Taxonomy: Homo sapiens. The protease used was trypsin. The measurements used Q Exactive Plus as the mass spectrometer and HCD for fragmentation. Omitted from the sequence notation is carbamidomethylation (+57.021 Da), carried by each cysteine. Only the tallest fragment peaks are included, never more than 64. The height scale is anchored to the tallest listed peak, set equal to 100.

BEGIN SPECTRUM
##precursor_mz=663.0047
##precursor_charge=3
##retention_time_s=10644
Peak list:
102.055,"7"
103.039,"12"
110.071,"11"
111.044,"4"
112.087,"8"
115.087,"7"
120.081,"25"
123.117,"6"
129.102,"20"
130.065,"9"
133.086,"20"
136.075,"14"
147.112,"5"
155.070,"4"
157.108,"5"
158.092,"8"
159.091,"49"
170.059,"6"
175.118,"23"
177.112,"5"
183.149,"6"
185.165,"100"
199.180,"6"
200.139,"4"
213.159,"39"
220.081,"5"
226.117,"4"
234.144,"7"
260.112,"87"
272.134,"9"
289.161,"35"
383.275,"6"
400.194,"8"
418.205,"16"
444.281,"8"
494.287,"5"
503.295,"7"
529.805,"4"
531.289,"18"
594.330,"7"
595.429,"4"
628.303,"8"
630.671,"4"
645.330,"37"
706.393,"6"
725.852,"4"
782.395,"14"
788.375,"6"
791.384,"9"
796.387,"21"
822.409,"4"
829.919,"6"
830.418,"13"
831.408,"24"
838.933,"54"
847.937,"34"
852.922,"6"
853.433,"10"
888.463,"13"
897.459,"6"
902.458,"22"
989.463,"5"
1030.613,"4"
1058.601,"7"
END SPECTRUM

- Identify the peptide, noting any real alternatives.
  - LVLIRHGES[Phospho]AWNLENR - 0.99

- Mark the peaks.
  {"185.17": "a2", "838.93": "y14-H3PO4^2+", "159.09": "imm. W", "213.16": "b2", "645.33": "y5", "289.16": "y2", "831.41": "y6", "175.12": "y1", "531.29": "y4", "418.21": "y3", "782.40": "y13-H3PO4^2+", "888.46": "y15-H3PO4^2+", "110.07": "imm. H", "272.13": "y2-NH3", "628.30": "y5-NH3", "158.09": "y1-NH3", "112.09": "imm. R-NH3", "400.19": "y3-H2O", "102.06": "imm. E", "1058.60": "b10-H3PO4", "383.28": "internal LIR", "494.29": "b9-H3PO4^2+", "157.11": "y1-H2O", "529.81": "b10-H3PO4^2+", "595.43": "b5", "725.85": "y12-H3PO4^2+"}

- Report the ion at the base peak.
  Peak m/z 185.165 -> a2: the first 2 residues (LV), charge 1+, minus CO.

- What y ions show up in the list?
  y1, y2, y3, y4, y5 and y6.

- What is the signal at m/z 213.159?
  mz=213.159; ion=b2; description=the first 2 residues (LV), charge 1+